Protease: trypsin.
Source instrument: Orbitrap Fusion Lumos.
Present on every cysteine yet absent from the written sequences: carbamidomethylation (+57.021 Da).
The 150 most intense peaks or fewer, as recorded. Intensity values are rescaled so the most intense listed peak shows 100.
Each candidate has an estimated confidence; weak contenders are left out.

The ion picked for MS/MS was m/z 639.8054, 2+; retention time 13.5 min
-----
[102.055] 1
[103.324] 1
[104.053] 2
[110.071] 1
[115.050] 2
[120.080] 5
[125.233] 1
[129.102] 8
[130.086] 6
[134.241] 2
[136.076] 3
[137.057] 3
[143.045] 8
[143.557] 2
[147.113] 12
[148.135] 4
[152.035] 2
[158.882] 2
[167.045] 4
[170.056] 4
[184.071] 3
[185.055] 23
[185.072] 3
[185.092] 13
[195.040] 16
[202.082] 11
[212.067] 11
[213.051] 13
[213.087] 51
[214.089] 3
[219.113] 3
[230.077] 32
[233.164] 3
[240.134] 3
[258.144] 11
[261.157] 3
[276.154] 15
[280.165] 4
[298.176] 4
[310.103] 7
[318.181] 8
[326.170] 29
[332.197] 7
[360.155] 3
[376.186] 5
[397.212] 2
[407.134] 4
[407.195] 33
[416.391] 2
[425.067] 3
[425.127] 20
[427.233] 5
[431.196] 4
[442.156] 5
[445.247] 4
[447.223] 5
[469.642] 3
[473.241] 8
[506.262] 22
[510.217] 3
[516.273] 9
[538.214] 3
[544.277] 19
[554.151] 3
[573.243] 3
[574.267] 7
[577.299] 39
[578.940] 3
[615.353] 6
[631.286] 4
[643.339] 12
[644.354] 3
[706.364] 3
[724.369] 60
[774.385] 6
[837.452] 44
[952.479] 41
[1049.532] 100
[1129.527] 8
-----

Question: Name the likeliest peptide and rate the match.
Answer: DNPDLFAVMEK
P(correct): 99%
Other candidates: none

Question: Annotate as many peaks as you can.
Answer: y1 147.113, y2 276.154, y3 407.195, y4 506.262, y5 577.299, y6 724.369, y7 837.452, y8 952.479, y9 1049.532, b2 230.077, b4 442.156, y1-H2O 129.102, y1-NH3 130.086, y2-H2O 258.144, y6-H2O 706.364, b2-H2O 212.067, b2-NH3 213.051, b3-NH3 310.103, b4-NH3 425.127, b5-NH3 538.214, a2 202.082, prec-NH3²⁺ 631.286, internal PD-CO 185.092, internal PD 213.087, internal FA 219.113, internal LF-CO 233.164, internal LF 261.157, internal FAV 318.181, internal PDL 326.170, internal LFA 332.197, internal VME 360.155, internal DLF 376.186, internal AVME 431.196, internal DLFA 447.223, internal PDLF 473.241, internal PDLFA 544.277, internal PDLFAV 643.339, imm E 102.055, imm M 104.053, imm F 120.080, internal PD 13C 214.089

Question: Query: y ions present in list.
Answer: y1, y2, y3, y4, y5, y6, y7, y8 and y9.

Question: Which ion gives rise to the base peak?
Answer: For m/z 1049.532, the assignment is y9: the last 9 residues (PDLFAVMEK), charge 1+.

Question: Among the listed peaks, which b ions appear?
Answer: b2 and b4.

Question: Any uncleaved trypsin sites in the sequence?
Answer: None.